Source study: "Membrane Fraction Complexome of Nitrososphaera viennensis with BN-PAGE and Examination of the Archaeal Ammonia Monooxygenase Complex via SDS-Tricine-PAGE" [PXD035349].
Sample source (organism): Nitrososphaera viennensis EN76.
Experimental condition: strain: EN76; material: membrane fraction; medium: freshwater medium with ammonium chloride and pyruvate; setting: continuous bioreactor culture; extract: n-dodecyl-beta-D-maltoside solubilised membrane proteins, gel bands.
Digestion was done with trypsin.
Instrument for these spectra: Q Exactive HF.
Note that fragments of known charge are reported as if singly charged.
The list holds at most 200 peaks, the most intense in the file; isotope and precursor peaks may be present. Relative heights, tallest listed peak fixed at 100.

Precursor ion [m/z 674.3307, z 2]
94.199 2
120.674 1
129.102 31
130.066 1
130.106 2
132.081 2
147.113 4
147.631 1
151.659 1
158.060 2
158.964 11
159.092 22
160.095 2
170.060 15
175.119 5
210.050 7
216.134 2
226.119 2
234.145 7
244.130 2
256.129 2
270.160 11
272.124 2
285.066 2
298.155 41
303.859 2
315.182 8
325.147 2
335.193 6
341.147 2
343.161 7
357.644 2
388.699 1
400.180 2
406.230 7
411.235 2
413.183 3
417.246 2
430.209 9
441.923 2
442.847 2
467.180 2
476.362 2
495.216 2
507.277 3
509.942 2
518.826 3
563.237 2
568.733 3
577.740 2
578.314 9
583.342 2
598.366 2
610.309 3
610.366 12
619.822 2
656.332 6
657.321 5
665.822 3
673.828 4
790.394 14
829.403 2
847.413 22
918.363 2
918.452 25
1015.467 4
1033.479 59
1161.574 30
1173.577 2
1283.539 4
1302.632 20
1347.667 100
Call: WKDAGPDATATSK, probability 0.99
Modifications: none
Elemental formula: C58H90N16O21
Precursor mass error: +0.2 ppm
Matched intensity: 54%
Bond coverage: 11 of 12
From protein: Peptide/opine/nickel ABC uptake transporter, substrate-binding protein (NVIE_016160, A0A060HK31)
Species: Nitrososphaera viennensis
Marked peaks:
129.102  y1-H2O
130.106  y1-H2O M+1
147.113  y1
159.092  immonium W
160.095  immonium W M+1
216.134  y2-H2O
226.119  internal AGP
234.145  y2
244.130  internal KD
298.155  b2-NH3
315.182  b2
335.193  y3
341.147  internal DAGP
406.230  y4
413.183  b3-NH3
430.209  b3
507.277  y5
578.314  y6
665.822  precursor-NH3++
790.394  y8
829.403  y9-H2O
847.413  y9
918.452  y10
1015.467  y11-H2O
1033.479  y11
1161.574  y12